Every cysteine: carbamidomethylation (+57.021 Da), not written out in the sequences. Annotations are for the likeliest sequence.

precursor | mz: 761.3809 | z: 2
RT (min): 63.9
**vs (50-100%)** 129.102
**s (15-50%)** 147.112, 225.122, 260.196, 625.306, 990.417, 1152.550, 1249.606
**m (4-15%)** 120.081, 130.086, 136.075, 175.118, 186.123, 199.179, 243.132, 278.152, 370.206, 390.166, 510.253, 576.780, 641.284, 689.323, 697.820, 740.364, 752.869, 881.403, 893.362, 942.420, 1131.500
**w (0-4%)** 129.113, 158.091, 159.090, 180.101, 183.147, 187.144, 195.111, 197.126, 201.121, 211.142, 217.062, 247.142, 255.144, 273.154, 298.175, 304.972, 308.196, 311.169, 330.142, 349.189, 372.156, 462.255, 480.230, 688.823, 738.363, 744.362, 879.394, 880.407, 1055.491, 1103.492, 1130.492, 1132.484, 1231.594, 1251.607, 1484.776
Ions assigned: {"y1": 147.112, "y2": 260.196, "y4": 462.255, "y6": 740.364, "y8": 942.420, "y9": 1055.491, "y10": 1152.550, "y10++": 576.780, "y11": 1249.606, "y11++": 625.306, "b3": 273.154, "b4": 370.206, "y1-H2O": 129.102, "y1-NH3": 130.086, "y11-H2O": 1231.594, "b3-H2O": 255.144, "prec-NH3++": 752.869, "int PIS": 298.175, "int PPI": 308.196, "int PPISD": 510.253, "immonium F": 120.081}
Best hit: SGKPPISDMFSDLK [0.99]
Modifications: none
Elemental formula: C67H108N16O22S
Explained intensity: 60%
Backbone bonds with an ion: 8 of 13
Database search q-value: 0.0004
Stretches of unproven order: S1-K3, S7-D8, M9-F10, S11-D12

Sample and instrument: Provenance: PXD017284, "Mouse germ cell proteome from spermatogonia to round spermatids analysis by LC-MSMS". The specimen is from Mus musculus. Recorded for this sample: material: male germ cells; fraction: fraction 3. For digestion, trypsin was used. Tandem mass spectra were obtained on Q Exactive HF by means of HCD fragmentation.